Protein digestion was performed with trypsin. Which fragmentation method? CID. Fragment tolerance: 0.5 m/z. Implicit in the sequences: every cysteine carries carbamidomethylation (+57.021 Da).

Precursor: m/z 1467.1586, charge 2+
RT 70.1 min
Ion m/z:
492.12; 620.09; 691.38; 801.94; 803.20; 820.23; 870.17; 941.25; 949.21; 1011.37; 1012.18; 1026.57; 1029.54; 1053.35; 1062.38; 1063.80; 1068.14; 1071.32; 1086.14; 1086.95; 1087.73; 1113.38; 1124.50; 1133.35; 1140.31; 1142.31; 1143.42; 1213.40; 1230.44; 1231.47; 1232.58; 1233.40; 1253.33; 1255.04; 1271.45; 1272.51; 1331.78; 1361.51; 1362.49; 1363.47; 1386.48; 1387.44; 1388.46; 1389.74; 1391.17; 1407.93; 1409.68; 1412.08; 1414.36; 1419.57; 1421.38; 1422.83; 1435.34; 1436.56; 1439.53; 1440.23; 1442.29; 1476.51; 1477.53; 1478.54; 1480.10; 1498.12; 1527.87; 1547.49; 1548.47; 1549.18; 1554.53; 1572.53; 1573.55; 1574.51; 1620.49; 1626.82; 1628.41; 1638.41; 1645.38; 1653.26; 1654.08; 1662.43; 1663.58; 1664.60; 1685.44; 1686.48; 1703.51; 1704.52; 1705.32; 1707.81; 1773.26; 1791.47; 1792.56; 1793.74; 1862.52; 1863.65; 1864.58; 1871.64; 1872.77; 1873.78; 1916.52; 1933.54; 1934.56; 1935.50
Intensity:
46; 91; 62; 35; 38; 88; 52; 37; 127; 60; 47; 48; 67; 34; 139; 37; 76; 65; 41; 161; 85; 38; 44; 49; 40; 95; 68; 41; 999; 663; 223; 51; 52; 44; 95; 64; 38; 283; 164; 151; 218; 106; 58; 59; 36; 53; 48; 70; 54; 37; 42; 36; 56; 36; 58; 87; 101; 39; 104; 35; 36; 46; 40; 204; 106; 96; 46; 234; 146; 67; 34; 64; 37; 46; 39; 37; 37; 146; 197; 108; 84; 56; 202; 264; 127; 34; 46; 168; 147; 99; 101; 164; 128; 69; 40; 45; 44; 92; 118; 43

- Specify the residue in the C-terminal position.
  That is lysine (K).

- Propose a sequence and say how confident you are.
  LGLSIEEEEAAEDADMPALEEAGAEESK (99%)

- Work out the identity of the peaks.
  492.12: y(4) | 620.09: y(6) | 820.23: y(8) | 949.21: y(9) | 1062.38: y(10) | 1133.35: y(11) | 1230.44: y(12) | 1361.51: y(13) | 1476.51: y(14) | 1547.49: y(15) | 1662.43: y(16) | 1791.47: y(17) | 1862.52: y(18) | 1933.54: y(19) | 1071.32: b(10) | 1142.31: b(11) | 1271.45: b(12) | 1386.48: b(13) | 1572.53: b(15) | 1703.51: b(16) | 1871.64: b(18) | 803.20: y(8)-NH3 | 1213.40: y(12)-NH3 | 1053.35: b(10)-H2O | 1124.50: b(11)-H2O | 1253.33: b(12)-H2O | 1439.53: b(14)-H2O | 1554.53: b(15)-H2O | 1143.42: b(11) isotope | 1231.47: y(12) isotope | 1272.51: b(12) isotope | 1362.49: y(13) isotope | 1387.44: b(13) isotope | 1548.47: y(15) isotope | 1573.55: b(15) isotope | 1704.52: b(16) isotope | 1792.56: y(17) isotope | 1872.77: b(18) isotope | 1934.56: y(19) isotope

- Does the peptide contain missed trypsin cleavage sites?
  It has none.

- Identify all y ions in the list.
  y4, y6, y8, y9, y10, y11, y12, y13, y14, y15, y16, y17, y18 and y19.